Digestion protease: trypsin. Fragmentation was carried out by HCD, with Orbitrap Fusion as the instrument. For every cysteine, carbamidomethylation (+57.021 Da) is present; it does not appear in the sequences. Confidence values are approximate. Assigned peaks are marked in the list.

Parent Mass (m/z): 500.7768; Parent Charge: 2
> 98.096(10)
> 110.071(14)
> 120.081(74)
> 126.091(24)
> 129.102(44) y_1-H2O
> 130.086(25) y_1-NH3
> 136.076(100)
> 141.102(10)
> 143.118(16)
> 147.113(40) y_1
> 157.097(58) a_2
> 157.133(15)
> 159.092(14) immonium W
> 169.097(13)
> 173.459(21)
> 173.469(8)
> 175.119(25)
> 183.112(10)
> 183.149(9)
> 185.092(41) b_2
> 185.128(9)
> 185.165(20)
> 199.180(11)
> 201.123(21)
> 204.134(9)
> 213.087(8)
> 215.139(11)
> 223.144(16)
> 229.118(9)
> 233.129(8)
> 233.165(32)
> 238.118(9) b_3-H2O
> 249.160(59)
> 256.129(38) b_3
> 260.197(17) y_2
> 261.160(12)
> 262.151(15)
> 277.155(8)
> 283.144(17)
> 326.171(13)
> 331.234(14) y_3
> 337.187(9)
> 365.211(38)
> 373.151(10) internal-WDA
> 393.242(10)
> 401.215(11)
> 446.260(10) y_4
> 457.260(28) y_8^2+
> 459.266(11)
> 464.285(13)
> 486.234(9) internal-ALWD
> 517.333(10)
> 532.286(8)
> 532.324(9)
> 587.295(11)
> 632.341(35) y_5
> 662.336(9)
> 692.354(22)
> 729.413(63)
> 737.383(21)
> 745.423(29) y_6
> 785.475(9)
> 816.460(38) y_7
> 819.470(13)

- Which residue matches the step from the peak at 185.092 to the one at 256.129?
  The peaks are 71.037 apart, matching alanine (A) with residue mass 71.037.

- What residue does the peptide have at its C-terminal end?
  Lysine, i.e. K.

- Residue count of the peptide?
  The peptide is 9 residues long.

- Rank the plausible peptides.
  SPALWDAIK (prob. 0.99)

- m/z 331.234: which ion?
  m/z: 331.234 | Ion: y_3 | Description: the last 3 residues (AIK), charge 1+

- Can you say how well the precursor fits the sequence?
  Error in ppm: +0.1 (calculated m/z 500.7767).

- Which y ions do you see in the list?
  y1, y2, y3, y4, y5, y6, y7 and y8.

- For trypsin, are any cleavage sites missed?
  The peptide contains none.